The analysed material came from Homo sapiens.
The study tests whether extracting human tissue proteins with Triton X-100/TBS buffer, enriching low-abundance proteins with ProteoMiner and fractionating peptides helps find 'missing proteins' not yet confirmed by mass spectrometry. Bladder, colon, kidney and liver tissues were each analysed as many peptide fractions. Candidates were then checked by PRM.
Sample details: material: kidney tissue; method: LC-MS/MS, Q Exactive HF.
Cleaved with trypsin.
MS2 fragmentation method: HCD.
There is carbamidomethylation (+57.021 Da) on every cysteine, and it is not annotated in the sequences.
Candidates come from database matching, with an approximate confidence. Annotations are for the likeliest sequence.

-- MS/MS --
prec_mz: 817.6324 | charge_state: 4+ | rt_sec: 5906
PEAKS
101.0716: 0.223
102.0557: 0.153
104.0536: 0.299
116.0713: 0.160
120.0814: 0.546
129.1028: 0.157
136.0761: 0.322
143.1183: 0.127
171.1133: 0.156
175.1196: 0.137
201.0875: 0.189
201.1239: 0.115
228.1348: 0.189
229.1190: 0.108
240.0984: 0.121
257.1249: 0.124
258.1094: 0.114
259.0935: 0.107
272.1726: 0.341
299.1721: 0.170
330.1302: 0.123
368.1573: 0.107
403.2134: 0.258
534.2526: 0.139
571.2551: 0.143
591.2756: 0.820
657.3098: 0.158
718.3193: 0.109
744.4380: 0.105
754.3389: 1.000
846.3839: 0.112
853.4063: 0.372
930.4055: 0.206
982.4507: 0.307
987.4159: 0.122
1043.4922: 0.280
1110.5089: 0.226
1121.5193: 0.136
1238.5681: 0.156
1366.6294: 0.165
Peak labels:
  754.34 y6
  591.28 y5
  853.41 y7
  272.17 y2
  136.08 immonium Y
  982.45 y8
  104.05 immonium M
  1043.49 b10
  403.21 y3
  1110.51 y9
  101.07 immonium Q
  930.41 b9
  201.09 AE internal
  228.13 VQ internal
  299.17 VQA internal
  1366.63 y11
  657.31 b6
  171.11 b2
  1238.57 y10
  102.06 immonium E
  534.25 y4
  175.12 y1
  143.12 a2
  257.12 QQ internal
  330.13 AEE internal
  240.10 QE-H2O internal
  201.12 DL-CO internal
  258.11 QE internal
  229.12 DL internal
  259.09 EE internal
Peptide call: VAEDLESEGLMAEEVQAVQQQEVYGMMPR selected as M+1, probability 0.90
Monoisotopic mass: 3265.4941 Da
Cleavages seen: 15 of 28
Protein match: Spectrin alpha chain, non-erythrocytic 1 (SPTAN1, Q13813)
Residues: 1153-1181
Stretches of unproven order: V1-A2, E3-E6, S7-G9, M11-V18